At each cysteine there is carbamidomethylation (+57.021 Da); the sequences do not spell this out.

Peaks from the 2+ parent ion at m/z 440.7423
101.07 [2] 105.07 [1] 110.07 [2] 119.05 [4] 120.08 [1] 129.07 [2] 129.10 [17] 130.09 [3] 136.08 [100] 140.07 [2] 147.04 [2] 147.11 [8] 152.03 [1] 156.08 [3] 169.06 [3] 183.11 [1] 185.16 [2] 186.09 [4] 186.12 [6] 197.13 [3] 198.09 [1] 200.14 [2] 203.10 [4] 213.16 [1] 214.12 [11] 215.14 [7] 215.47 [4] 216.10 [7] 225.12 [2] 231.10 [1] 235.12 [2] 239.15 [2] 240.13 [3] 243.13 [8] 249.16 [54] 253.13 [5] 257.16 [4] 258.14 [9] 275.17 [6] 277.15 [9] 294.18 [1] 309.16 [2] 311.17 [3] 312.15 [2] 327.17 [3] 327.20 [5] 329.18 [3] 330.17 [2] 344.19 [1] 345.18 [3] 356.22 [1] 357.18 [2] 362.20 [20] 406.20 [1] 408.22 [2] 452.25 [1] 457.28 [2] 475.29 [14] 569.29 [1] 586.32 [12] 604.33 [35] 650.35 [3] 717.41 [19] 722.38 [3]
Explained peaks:
147.11,y1 +K
275.17,y2 +Q
362.20,y3 +S
475.29,y4 +L
604.33,y5 +E
717.41,y6 +L
277.15,b2 +YL
406.20,b3 +E
129.10,y1-18
130.09,y1-17
257.16,y2-18
258.14,y2-17
344.19,y3-18
345.18,y3-17
457.28,y4-18
586.32,y5-18
249.16,a2
198.09,internal SQ-18
215.14,internal LE-28
216.10,internal SQ
225.12,internal LE-18
243.13,internal LE
311.17,internal LSQ-18
312.15,internal ELS-18
329.18,internal LSQ
330.17,internal ELS
356.22,internal LEL
101.07,immonium Q
136.08,immonium Y
Matches: {"YLELSQK": "confident, 99%"}
PTMs: none | Mass error: -0.2 ppm | Share of listed intensity explained: 78% | Neutral mass: 879.470 Da | Order not fixed by the main ion series: none

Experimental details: Taxonomy: Nautilia sp. PV-1. Experimental condition: strain: PV-1; material: cells; genome: NZ_CP026530. Protein cleavage by trypsin. MS used: Q Exactive HF.